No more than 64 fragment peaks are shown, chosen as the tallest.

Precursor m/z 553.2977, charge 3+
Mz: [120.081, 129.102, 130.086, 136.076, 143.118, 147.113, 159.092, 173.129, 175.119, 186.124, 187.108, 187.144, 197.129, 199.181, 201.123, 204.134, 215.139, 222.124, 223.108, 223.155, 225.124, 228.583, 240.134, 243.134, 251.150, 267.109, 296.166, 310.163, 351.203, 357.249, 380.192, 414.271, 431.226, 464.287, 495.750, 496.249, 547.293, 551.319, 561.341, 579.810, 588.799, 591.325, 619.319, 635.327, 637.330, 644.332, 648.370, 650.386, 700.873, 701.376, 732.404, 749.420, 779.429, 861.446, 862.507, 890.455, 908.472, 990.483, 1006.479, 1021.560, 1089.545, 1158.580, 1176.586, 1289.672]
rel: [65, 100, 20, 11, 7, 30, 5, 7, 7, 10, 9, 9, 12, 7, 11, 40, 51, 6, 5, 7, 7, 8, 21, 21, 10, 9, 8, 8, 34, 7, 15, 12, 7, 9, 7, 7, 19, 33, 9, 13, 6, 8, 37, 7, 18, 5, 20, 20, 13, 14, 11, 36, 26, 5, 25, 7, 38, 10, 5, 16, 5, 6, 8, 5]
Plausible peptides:
#1 EKLEHIEEVSLFGK (0.99)
Elemental formula: C75H120N18O24
Monoisotopic mass: 1656.8723 Da
Intensity explained: 79%
Bonds covered: 12 of 13
From protein: Centrosomal protein of 135 kDa (CEP135, Q66GS9)
Neutral mass: 1656.871 Da
Residues the ladder does not order: E1-K2
Ions assigned: 120.081 -> immonium F | 129.102 -> y1-H2O | 130.086 -> y1-NH3 | 147.113 -> y1 | 173.129 -> internal-SL-CO | 186.124 -> y2-H2O | 187.108 -> y2-NH3 | 201.123 -> internal-SL | 204.134 -> y2 | 215.139 -> internal-LE-CO | 223.155 -> internal-HI-CO | 225.124 -> internal-LE-H2O | 240.134 -> b2-H2O | 243.134 -> internal-LE | 251.150 -> internal-HI | 267.109 -> internal-EH | 310.163 -> b5-H2O^2+ | 351.203 -> y3 | 380.192 -> internal-LEH | 431.226 -> b7-H2O^2+ | 464.287 -> y4 | 495.750 -> b8-H2O^2+ | 496.249 -> b8-H2O^2+ isotope | 547.293 -> p-H2O^3+ | 551.319 -> y5 | 579.810 -> y10^2+ | 588.799 -> b10-H2O^2+ | 619.319 -> b5-H2O | 635.327 -> y11-H2O^2+ | 637.330 -> b5 | 644.332 -> y11^2+ | 650.386 -> y6 | 700.873 -> y12^2+ | 701.376 -> y12^2+ isotope | 732.404 -> b6-H2O | 779.429 -> y7 | 861.446 -> b7-H2O | 890.455 -> y8-H2O | 908.472 -> y8 | 990.483 -> b8-H2O | 1021.560 -> y9 | 1176.586 -> b10-H2O | 1289.672 -> b11-H2O

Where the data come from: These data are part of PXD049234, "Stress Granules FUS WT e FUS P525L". Origin (species): Homo sapiens. Experimental condition: material: stress granule immunoprecipitate; genotype: FUS wild type; treatment: anti-GFP pull-down (GFP-G3BP1); stress: sodium arsenite 0.5 mM. The enzyme used for digestion was trypsin. Acquisition: HCD on Orbitrap Exploris 480.